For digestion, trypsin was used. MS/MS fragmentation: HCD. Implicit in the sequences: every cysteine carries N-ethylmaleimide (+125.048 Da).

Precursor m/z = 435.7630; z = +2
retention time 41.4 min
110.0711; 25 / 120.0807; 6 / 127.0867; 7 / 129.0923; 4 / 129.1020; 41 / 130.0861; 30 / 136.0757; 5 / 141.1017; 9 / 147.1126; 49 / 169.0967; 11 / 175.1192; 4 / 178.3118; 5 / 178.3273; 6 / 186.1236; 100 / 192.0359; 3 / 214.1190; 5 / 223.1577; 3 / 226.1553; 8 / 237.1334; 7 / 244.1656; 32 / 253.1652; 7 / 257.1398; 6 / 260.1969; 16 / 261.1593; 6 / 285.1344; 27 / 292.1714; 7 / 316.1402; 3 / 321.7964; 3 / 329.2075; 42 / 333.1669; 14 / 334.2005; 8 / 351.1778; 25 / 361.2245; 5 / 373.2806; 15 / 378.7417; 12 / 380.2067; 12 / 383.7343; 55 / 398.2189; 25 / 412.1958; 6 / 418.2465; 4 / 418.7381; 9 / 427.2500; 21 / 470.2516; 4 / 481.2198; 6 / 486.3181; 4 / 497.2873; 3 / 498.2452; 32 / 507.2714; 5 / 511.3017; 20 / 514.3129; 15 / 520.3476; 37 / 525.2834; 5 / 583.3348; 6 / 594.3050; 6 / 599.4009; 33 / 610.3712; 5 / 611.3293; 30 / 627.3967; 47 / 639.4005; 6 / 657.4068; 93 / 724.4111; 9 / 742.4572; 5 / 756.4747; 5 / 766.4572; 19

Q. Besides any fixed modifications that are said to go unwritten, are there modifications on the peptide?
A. No reportable modification.

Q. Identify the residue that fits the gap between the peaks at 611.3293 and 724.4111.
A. Here the gap is 113.0818, a match for leucine or isoleucine (L/I) with its residue mass of 113.0841.

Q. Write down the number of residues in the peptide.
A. Residues: 7.

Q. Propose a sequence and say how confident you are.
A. NVHFILK (prob. 0.99)

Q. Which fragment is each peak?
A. imm H = 110.0711; imm F = 120.0807; y1-H2O = 129.1020; y1-NH3 = 130.0861; y1 = 147.1126; a2 = 186.1236; b2 = 214.1190; internal VH = 237.1334; internal HF-CO = 257.1398; y2 = 260.1969; internal FI = 261.1593; internal HF = 285.1344; y5^2+ = 329.2075; b3-H2O = 333.1669; b3 = 351.1778; y3 = 373.2806; y6^2+ = 378.7417; internal HFI = 398.2189; prec-NH3^2+ = 427.2500; a4 = 470.2516; b4-NH3 = 481.2198; internal VHFI = 497.2873; b4 = 498.2452; internal HFIL = 511.3017; y4 = 520.3476; a5 = 583.3348; b5-NH3 = 594.3050; b5 = 611.3293; y5 = 657.4068; b6 = 724.4111; y6 = 756.4747

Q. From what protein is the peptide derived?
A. Eukaryotic translation initiation factor 3 subunit B (PRT1, A0A0K3CEB3, Rhodotorula toruloides), residues 973 to 979; the same sequence is also encoded elsewhere (other genes: 2).